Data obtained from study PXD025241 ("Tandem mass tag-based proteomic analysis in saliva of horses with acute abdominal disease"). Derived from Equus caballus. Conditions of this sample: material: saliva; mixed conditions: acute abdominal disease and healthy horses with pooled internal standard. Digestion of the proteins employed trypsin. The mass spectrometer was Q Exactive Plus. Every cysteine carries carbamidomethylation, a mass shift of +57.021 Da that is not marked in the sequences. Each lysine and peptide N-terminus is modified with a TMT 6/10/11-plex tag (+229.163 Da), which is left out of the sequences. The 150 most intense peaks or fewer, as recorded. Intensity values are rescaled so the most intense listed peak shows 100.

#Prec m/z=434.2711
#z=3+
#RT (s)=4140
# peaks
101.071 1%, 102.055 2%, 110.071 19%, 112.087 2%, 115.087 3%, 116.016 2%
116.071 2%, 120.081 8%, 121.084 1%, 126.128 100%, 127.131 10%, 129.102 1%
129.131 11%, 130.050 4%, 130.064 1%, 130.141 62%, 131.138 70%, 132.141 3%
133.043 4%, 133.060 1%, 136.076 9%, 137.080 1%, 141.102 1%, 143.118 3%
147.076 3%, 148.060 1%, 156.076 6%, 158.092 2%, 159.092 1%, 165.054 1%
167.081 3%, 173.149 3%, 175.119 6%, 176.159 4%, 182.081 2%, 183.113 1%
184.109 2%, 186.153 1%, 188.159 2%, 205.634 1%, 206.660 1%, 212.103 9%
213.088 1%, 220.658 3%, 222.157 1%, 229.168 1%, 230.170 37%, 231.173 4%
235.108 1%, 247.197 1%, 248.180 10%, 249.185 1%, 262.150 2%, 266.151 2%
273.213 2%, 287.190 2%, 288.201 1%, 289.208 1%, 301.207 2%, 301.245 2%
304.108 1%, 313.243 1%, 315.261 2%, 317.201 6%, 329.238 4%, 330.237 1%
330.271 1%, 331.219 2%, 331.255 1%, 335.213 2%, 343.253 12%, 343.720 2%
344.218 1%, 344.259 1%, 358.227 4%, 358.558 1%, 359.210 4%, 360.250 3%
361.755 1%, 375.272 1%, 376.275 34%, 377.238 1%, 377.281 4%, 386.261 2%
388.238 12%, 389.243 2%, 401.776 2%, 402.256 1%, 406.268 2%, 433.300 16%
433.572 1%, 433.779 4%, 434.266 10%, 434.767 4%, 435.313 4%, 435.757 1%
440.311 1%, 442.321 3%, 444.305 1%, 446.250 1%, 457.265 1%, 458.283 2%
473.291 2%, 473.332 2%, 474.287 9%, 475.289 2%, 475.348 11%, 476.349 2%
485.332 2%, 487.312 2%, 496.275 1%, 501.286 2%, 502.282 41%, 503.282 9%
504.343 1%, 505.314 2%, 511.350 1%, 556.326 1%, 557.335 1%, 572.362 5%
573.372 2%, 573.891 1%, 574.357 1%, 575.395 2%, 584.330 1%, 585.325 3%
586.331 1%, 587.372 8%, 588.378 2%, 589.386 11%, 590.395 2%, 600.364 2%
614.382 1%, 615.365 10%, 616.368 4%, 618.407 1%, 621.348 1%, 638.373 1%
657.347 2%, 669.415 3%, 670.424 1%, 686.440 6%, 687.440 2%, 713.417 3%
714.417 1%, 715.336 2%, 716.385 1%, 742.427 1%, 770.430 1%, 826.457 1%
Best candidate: SANLPNVK
Match probability: 99%
Elemental formula: C52[13C]8H103N13[15N]2O16
Monoisotopic mass: 1299.7916 Da
Mass error: -0.1 ppm
Intensity explained: 63%
Backbone bonds with an ion: 7 of 7
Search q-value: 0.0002
Taxon: Equus caballus
Stretches of unproven order: none
Assignments: 126.128 = reporter, 131.138 = reporter, 130.141 = reporter, 502.282 = b3, 230.170 = cleaved tag, 376.275 = y1, 388.238 = b2, 129.131 = reporter, 589.386 = y3, 475.348 = y2, 127.131 = reporter, 615.365 = b4, 503.282 = b3 M+1, 474.287 = a3, 587.372 = a4, 686.440 = y4, 317.201 = b1, 572.362 = y3-NH3, 377.281 = y1 M+1, 231.173 = cleaved tag M+1, 616.368 = b4 M+1, 669.415 = y4-NH3, 132.141 = reporter M+1, 687.440 = y4 M+1, 343.720 = y4²⁺, 335.213 = y4-NH3²⁺, 590.395 = y3 M+1, 476.349 = y2 M+1, 475.289 = a3 M+1, 588.378 = a4 M+1, 389.243 = b2 M+1, 289.208 = a1, 670.424 = y4-NH3 M+1, 826.457 = b6